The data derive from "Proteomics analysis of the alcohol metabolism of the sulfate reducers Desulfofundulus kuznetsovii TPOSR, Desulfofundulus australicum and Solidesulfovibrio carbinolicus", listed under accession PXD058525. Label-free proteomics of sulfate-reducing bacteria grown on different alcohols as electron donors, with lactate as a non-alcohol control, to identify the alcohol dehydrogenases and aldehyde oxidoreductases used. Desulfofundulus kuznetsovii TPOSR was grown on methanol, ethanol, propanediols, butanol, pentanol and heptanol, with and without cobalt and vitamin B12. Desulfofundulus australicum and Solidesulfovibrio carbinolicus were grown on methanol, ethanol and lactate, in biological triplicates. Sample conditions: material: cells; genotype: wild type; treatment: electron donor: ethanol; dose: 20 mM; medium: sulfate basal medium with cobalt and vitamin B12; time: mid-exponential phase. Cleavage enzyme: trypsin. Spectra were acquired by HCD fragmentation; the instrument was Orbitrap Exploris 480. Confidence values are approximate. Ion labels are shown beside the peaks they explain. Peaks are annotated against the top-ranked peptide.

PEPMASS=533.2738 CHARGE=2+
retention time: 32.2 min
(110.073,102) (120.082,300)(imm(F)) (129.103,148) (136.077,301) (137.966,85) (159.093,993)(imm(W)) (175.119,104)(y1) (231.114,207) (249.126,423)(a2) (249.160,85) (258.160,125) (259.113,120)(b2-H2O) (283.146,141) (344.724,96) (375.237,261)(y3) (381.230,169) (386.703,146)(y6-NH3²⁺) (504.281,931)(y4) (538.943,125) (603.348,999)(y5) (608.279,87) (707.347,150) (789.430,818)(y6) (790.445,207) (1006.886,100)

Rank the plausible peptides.
EFWVELSR [99%]

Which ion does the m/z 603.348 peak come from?
The ion at m/z 603.348 is y5, corresponding to the last 5 residues (VELSR), charge 1+.

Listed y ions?
y1, y3, y4, y5 and y6.

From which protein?
GGDEF domain-containing protein (C3Y92_04205, A0A4P6HIU9, Solidesulfovibrio carbinolicus), residues 771 to 778.